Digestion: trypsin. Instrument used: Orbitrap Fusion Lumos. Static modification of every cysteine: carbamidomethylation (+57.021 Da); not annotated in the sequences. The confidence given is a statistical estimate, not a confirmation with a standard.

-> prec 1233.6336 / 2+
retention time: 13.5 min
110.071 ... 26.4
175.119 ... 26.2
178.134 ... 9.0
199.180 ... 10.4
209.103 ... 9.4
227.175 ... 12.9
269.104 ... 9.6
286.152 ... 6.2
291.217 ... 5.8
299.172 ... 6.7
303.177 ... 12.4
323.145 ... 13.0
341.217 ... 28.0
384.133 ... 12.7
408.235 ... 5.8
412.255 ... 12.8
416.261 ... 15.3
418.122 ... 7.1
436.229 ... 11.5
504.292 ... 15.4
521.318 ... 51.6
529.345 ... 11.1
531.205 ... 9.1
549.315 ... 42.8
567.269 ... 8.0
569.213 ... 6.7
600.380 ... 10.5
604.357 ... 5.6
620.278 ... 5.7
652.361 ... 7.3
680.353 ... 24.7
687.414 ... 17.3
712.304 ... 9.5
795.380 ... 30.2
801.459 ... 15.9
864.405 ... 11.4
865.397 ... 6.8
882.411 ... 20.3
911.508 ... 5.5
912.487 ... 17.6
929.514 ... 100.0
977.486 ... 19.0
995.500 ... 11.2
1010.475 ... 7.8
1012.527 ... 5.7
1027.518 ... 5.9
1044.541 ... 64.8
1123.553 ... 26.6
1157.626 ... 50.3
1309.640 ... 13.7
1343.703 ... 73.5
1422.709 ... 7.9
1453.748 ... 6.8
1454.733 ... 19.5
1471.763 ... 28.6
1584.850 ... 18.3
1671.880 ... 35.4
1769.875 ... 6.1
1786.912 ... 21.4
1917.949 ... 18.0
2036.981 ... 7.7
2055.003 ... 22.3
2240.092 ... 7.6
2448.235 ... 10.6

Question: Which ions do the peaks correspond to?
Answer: 175.119 is y_1 +R; 303.177 is y_2 +Q; 416.261 is y_3 +L; 529.345 is y_4 +L; 600.380 is y_5 +A; 687.414 is y_6 +S; 801.459 is y_7 +N; 929.514 is y_8 +Q; 1044.541 is y_9 +D; 1157.626 is y_10 +I; 1343.703 is y_11 +W; 1471.763 is y_12 +Q; 1584.850 is y_13 +L; 1671.880 is y_14 +S; 1786.912 is y_15 +D; 1917.949 is y_16 +M; 2055.003 is y_17 +H; 2240.092 is y_19 +NA; 227.175 is b_2 +IL; 341.217 is b_3 +N; 412.255 is b_4 +A; 549.315 is b_5 +H; 680.353 is b_6 +M; 795.380 is b_7 +D; 882.411 is b_8 +S; 995.500 is b_9 +L; 1123.553 is b_10 +Q; 1309.640 is b_11 +W; 1422.709 is b_12 +I; 286.152 is y_2-NH3; 911.508 is y_8-H2O; 912.487 is y_8-NH3; 1027.518 is y_9-NH3; 1453.748 is y_12-H2O; 1454.733 is y_12-NH3; 1769.875 is y_15-NH3; 2036.981 is y_17-H2O; 864.405 is b_8-H2O; 977.486 is b_9-H2O; 199.180 is a_2; 521.318 is a_5; 652.361 is a_6; 209.103 is internal AH; 269.104 is internal HM; 299.172 is internal LNA; 323.145 is internal NAH; 384.133 is internal HMD; 436.229 is internal LNAH; 110.071 is Imm-H

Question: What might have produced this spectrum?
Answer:
1. ILNAHMDSLQWIDQNSALLQR, 0.99